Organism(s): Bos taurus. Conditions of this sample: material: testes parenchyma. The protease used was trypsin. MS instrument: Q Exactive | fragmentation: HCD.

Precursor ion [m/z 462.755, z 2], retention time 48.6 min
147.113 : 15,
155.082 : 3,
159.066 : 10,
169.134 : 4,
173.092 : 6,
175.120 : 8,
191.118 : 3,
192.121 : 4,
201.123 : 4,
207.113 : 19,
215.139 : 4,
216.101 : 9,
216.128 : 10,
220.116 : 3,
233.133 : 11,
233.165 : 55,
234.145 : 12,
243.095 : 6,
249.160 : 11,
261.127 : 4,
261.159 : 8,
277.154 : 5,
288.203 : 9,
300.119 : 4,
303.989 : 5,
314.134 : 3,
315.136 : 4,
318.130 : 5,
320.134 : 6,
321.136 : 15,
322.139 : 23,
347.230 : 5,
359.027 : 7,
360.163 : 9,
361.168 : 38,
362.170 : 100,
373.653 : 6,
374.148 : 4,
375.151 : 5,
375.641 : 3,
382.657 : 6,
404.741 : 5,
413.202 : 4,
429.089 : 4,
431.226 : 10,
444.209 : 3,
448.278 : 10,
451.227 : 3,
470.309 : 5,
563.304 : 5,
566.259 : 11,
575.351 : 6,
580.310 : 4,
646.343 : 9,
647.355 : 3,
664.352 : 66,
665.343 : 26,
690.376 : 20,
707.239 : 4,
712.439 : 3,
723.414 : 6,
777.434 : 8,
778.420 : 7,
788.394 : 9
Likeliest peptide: FITDTLSK
Probability: 99%
Matched intensity: 30%; Backbone bonds with an ion: 7 of 7; From protein: DNA polymerase beta (POLB, Q27958); Position in protein: 223-230; Order not shown by the fragments: none
Fragment annotation: 147.113 y1, 216.128 y4-NH3²⁺, 233.165 a2, 234.145 y2, 261.159 b2, 300.119 internal TDT-H2O, 318.130 internal TDT, 347.230 y3, 448.278 y4, 563.304 y5, 646.343 y6-H2O, 664.352 y6, 777.434 y7